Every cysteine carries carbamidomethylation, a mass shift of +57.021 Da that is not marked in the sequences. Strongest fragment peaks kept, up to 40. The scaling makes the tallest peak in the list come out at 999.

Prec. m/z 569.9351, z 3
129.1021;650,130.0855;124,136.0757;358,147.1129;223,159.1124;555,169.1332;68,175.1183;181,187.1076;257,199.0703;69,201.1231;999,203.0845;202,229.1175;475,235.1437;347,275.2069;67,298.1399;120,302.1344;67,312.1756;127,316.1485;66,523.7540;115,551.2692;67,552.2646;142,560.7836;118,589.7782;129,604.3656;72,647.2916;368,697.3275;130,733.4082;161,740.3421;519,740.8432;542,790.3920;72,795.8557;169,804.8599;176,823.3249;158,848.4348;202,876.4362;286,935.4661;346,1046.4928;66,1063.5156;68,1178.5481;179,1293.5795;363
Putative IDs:
#1 VESVDDQSDESELKK, 0.99
PTMs: none; Chemical formula: C69H114N18O32; Theoretical neutral mass: 1706.7847 Da; Bonds covered: 12 of 14; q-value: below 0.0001; Protein match: Tudor domain-containing protein (NEZAVI_LOCUS13113, A0A9P0HMD9); Organism: Nezara viridula; Precursor neutral mass: 1706.783 Da; Order not shown by the fragments: S11-L13
Peak labels:
129.1021;650 <y1-H2O>,130.0855;124 <y1-NH3>,136.0757;358 <none>,147.1129;223 <y1>,159.1124;555 <int SV-CO>,169.1332;68 <none>,175.1183;181 <none>,187.1076;257 <int SV>,199.0703;69 <none>,201.1231;999 <a2>,203.0845;202 <none>,229.1175;475 <b2>,235.1437;347 <none>,275.2069;67 <y2>,298.1399;120 <b3-H2O>,302.1344;67 <int SVD>,312.1756;127 <none>,316.1485;66 <b3>,523.7540;115 <y9-NH3++>,551.2692;67 <none>,552.2646;142 <none>,560.7836;118 <none>,589.7782;129 <y10++>,604.3656;72 <y5>,647.2916;368 <y11++>,697.3275;130 <none>,733.4082;161 <y6>,740.3421;519 <y13++>,740.8432;542 <y13++ M+1>,790.3920;72 <none>,795.8557;169 <y14-H2O++>,804.8599;176 <y14++>,823.3249;158 <none>,848.4348;202 <y7>,876.4362;286 <none>,935.4661;346 <y8>,1046.4928;66 <y9-NH3>,1063.5156;68 <y9>,1178.5481;179 <y10>,1293.5795;363 <y11>

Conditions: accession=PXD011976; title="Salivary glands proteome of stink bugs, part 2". Taxonomy: Nezara viridula. Sample conditions: material: salivary glands; sex and stage: mature female; extract: soluble protein extract, trypsin digest. For digestion, trypsin was used. MS/MS acquired on Q Exactive Plus.